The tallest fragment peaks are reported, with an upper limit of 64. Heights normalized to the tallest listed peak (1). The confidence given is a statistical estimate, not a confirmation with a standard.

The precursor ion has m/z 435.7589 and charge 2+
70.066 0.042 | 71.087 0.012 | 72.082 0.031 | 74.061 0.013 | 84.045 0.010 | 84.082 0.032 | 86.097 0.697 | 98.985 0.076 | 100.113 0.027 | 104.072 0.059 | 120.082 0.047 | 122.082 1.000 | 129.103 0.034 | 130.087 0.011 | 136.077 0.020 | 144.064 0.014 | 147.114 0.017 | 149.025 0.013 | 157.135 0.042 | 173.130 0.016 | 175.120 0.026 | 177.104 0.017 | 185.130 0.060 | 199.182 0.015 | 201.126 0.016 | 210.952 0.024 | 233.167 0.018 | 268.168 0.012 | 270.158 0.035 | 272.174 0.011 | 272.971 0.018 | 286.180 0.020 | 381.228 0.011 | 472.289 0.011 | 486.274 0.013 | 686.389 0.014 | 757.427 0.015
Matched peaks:
- 175.120: y1 +R
- 272.174: y2 +P
- 472.289: y4 +LS
- 686.389: y6 +DV
- 757.427: y7 +A
- 185.130: b2 +LA
- 157.135: a2
- 70.066: imm P
- 72.082: imm V
- 86.097: imm L/I
Match: LADVLSPR
Confidence: probable, 95%
PTMs: none | Calculated monoisotopic mass: 869.4971 Da | Precursor error: +7.1 ppm | Backbone bonds with an ion: 5 of 7 | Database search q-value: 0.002 | Source protein: Rho guanine nucleotide exchange factor 17 (ARHGEF17, U3KM79) | Taxon: Oryctolagus cuniculus | Observed mass: 869.503 Da | Residues whose order the peaks leave open: D3-V4, L5-S6

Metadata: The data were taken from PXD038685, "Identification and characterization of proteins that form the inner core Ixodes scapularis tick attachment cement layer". The study's record names Ixodes scapularis and Oryctolagus cuniculus. Sample conditions: extract: urea protein extract, trypsin digest. The sample was digested using trypsin. Instrument | Q Exactive HF.